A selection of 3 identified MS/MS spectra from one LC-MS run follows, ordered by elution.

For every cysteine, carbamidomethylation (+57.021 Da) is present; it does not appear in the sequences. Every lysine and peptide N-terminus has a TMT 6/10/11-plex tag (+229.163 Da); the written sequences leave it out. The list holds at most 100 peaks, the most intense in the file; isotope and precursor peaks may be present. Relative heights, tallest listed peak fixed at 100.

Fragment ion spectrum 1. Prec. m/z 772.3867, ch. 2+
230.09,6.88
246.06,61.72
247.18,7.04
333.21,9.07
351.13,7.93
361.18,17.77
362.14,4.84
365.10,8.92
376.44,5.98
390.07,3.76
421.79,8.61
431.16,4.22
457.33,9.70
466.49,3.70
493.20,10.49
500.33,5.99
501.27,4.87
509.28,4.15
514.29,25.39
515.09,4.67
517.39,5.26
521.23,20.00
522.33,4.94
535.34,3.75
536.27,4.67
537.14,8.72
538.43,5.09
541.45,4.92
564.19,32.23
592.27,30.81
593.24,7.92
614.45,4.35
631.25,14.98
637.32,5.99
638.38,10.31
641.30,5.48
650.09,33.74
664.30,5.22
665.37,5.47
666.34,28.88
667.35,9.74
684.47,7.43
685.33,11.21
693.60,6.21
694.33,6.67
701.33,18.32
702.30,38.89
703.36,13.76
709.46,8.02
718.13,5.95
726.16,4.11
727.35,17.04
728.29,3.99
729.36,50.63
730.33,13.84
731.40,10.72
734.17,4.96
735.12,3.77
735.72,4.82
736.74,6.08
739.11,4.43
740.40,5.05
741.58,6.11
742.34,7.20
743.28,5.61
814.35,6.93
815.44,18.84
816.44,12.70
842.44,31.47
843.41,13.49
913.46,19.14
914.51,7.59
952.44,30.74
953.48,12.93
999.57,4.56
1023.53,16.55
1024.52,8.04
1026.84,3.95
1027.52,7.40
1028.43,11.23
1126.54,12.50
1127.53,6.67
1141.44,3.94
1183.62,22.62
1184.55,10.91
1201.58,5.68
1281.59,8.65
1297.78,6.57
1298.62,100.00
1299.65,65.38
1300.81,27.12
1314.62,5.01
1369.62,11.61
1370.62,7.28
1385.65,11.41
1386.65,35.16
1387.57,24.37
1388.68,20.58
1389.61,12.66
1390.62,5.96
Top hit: MCAHLANVGDAR
Estimated confidence: 0.99
Alternative assignments: none found
Modifications: only the fixed ones; Calculated monoisotopic mass: 1542.7598 Da; Mass error: -0.6 ppm; Cleavages seen: 9 of 11
Interpreted peaks: 246.06 y2; 517.39 y5; 631.25 y6; 702.30 y7; 815.44 y8; 952.44 y9; 1023.53 y10; 521.23 b2; 592.27 b3; 729.36 b4; 842.44 b5; 913.46 b6; 457.33 b6^2+; 1027.52 b7; 514.29 b7^2+; 1126.54 b8; 1298.62 b10; 650.09 b10^2+; 1369.62 b11; 500.33 y5-17; 1281.59 b10-17; 333.21 a1; 493.20 a2; 564.19 a3; 701.33 a4; 814.35 a5; 361.18 y3 or b1; 685.33 y7-17 or b11^2+; 1183.62 b9 or y11; 522.33 b2 13C; 593.24 b3 13C; 703.36 y7 13C; 730.33 b4 13C; 816.44 y8 13C; 843.41 b5 13C; 914.51 b6 13C; 953.48 y9 13C; 1024.52 y10 13C; 1127.53 b8 13C; 1299.65 b10 13C; 1370.62 b11 13C

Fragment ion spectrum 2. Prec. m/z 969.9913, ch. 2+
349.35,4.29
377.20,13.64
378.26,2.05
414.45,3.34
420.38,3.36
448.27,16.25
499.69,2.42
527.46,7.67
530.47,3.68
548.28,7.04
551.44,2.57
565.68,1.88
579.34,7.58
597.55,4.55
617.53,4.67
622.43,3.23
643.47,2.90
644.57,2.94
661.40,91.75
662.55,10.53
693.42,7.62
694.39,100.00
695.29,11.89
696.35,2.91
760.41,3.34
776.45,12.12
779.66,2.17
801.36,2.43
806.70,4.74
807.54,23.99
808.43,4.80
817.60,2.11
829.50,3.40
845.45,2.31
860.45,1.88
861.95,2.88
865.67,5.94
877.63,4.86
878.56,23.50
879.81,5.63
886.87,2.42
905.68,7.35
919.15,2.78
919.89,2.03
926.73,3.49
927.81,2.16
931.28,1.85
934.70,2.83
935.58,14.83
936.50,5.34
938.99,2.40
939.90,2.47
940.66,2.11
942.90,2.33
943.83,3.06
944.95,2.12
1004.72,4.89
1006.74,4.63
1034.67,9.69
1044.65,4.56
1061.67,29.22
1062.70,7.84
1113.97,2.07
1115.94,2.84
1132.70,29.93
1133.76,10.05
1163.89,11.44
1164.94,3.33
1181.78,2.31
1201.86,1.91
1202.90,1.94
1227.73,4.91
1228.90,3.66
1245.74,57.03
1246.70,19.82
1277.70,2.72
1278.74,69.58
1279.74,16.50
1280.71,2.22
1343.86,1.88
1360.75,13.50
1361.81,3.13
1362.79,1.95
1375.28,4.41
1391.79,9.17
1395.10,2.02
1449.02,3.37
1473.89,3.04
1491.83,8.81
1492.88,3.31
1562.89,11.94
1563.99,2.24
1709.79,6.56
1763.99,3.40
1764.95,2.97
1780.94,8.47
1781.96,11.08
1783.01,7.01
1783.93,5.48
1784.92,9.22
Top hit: FAMDIAGVEDLGTTNR
Estimated confidence: 0.99
Alternative assignments: none found
Modifications: only the fixed ones; Calculated monoisotopic mass: 1937.9720 Da; Mass error: -2.0 ppm; Cleavages seen: 12 of 15
Interpreted peaks: 548.28 y5; 661.40 y6; 776.45 y7; 1004.72 y9; 1061.67 y10; 1132.70 y11; 1245.74 y12; 1360.75 y13; 1491.83 y14; 1562.89 y15; 377.20 b1; 448.27 b2; 579.34 b3; 694.39 b4; 807.54 b5; 878.56 b6; 935.58 b7; 1034.67 b8; 1163.89 b9; 1278.74 b10; 1391.79 b11; 1764.95 b15; 643.47 y6-18; 1044.65 y10-17; 1227.73 y12-18; 1473.89 y14-18; 860.45 b6-18; 349.35 a1; 420.38 a2; 551.44 a3; 378.26 b1 13C; 662.55 y6 13C; 695.29 b4 13C; 808.43 b5 13C; 936.50 b7 13C; 1062.70 y10 13C; 1133.76 y11 13C; 1164.94 b9 13C; 1228.90 y12-18 13C; 1246.70 y12 13C; 1279.74 b10 13C; 1361.81 y13 13C; 1492.88 y14 13C; 1563.99 y15 13C

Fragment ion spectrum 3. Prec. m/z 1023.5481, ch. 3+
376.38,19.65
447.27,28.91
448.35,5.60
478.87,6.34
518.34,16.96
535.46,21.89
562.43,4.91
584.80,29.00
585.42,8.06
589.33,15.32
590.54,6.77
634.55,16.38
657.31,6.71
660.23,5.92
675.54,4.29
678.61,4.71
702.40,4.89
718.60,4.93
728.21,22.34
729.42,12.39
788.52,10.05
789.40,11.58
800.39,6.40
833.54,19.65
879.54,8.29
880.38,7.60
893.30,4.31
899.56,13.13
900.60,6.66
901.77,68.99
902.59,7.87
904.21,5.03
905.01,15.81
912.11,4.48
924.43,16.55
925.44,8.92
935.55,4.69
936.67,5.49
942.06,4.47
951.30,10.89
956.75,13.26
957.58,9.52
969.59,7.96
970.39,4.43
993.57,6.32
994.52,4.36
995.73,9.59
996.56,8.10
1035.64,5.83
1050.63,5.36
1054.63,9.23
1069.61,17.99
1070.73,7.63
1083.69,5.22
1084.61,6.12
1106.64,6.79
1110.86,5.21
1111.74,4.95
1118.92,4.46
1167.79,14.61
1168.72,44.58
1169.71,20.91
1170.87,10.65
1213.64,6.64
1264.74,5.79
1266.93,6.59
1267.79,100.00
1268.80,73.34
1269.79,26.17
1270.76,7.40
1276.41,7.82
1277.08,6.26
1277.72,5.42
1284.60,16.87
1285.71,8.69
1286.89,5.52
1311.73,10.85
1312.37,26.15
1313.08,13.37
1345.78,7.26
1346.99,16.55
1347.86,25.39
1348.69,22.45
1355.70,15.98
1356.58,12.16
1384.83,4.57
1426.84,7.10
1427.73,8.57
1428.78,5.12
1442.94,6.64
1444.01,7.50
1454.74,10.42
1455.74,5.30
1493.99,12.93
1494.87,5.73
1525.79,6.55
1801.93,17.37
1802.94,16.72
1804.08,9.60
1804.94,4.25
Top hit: VEMPGGVGIVVPEPLTSAAMADEAAAK
Estimated confidence: 0.99
Alternative assignments: none found
Modifications: only the fixed ones; Calculated monoisotopic mass: 3067.6339 Da; Mass error: -3.7 ppm; Cleavages seen: 14 of 26
Interpreted peaks: 376.38 y1; 447.27 y2; 518.34 y3; 718.60 y5; 833.54 y6; 1035.64 y8; 1106.64 y9; 1264.74 y11; 788.52 y14^2+; 1801.93 y16; 901.77 y16^2+; 951.30 y17^2+; 800.39 b6; 899.56 b7; 1069.61 b9; 535.46 b9^2+; 1168.72 b10; 1267.79 b11; 634.55 b11^2+; 1493.99 b13; 1276.41 b24^2+; 1311.73 b25^2+; 942.06 y17-18^2+; 589.33 b3 or y4; 448.35 y2 13C; 900.60 b7 13C; 1070.73 b9 13C; 1169.71 b10 13C; 1268.80 b11 13C; 1494.87 b13 13C; 1802.94 y16 13C

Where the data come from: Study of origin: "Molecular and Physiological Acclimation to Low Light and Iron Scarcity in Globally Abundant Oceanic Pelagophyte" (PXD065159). Sample organism: Pelagomonas calceolata. Conditions of this sample: strain: CCMP1756; material: cells; medium: Aquil synthetic seawater; mixed conditions: iron replete, deplete and resupply at high and low light, day and night, plus pooled reference; fraction: 9. Digest: trypsin. Fragmentation by CID; spectra measured on LTQ Orbitrap Velos. Fragment m/z values are accurate only to about 0.5.